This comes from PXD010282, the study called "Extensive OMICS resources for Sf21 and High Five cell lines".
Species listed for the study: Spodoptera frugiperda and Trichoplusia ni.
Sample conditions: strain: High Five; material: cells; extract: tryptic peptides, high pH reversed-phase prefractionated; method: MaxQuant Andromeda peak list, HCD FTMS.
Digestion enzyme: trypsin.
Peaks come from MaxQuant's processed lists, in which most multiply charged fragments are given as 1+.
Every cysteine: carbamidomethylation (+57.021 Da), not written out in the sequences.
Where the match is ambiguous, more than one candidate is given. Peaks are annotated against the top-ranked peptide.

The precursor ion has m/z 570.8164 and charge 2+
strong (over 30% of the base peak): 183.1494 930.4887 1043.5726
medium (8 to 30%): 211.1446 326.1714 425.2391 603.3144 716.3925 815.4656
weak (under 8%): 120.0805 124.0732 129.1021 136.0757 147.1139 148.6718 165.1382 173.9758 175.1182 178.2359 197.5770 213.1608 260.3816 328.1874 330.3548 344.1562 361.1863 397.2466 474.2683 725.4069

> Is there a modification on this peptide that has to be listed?
No, none.

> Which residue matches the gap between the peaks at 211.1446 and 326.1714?
Observed difference: 115.0268. Matching residue: aspartate (D). Residue mass: 115.0269.

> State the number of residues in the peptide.
It contains 10 residues.

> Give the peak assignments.
175.1182 = y1 | 361.1863 = y3 | 474.2683 = y4 | 603.3144 = y5 | 716.3925 = y6 | 815.4656 = y7 | 930.4887 = y8 | 1043.5726 = y9 | 211.1446 = b2 | 326.1714 = b3 | 425.2391 = b4 | 344.1562 = y3-NH3 | 183.1494 = a2 | 397.2466 = a4 | 213.1608 = internal VI | 328.1874 = internal IDV

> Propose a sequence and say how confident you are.
PIDVIEIGER - 0.99

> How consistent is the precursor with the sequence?
The error is -0.3 ppm relative to the theoretical m/z of 570.8166.

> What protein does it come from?
Inorganic pyrophosphatase (LOC118282016, A0A9R0ETK2, Spodoptera frugiperda), residues 169 to 178; number of other genes with the same peptide: 1.

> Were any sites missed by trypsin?
Count: 0.